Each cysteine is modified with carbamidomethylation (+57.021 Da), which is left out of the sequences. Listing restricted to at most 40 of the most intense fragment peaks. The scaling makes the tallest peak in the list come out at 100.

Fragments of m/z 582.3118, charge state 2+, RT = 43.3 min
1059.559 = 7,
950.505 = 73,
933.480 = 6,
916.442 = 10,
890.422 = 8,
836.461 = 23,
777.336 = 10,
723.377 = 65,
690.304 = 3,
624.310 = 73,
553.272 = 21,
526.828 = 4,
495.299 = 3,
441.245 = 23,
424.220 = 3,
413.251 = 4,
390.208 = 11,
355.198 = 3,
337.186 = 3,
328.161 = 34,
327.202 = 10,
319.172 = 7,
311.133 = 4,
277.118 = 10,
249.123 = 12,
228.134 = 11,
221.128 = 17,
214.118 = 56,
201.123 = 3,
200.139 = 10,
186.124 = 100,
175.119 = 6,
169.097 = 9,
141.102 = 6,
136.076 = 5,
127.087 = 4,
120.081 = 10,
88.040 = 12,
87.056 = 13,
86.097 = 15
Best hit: NVNLVAYAGSR [confident, 99%]
Modified residues: none | Chemical formula: C50H82N16O16 | Calculated monoisotopic mass: 1162.6095 Da | Intensity explained: 81% | From protein: Urease subunit beta (ureB, P74386) | Species: Synechocystis sp. | Measured neutral mass: 1162.609 Da | Order taken from the database: N1-V2, G9-S10
Fragment assignments:
mz,ion
186.124,a2
624.310,y6
950.505,y9
723.377,y7
214.118,b2
328.161,b3
441.245,b4
836.461,y8
553.272,y5
86.097,immonium L/I
87.056,a1
390.208,y4
228.134,int. NL
327.202,int. VNL
200.139,int. NL-CO
319.172,y3
933.480,y9-NH3
175.119,y1
136.076,immonium Y
311.133,b3-NH3
413.251,a4
424.220,b4-NH3

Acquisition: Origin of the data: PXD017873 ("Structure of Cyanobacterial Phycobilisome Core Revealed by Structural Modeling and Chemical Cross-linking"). Species sampled: Synechocystis sp. PCC 6803 substr. GT-S. Sample details: treatment: BS3 chemical cross-linking. Protein cleavage by trypsin. Spectrometer: Q Exactive HF.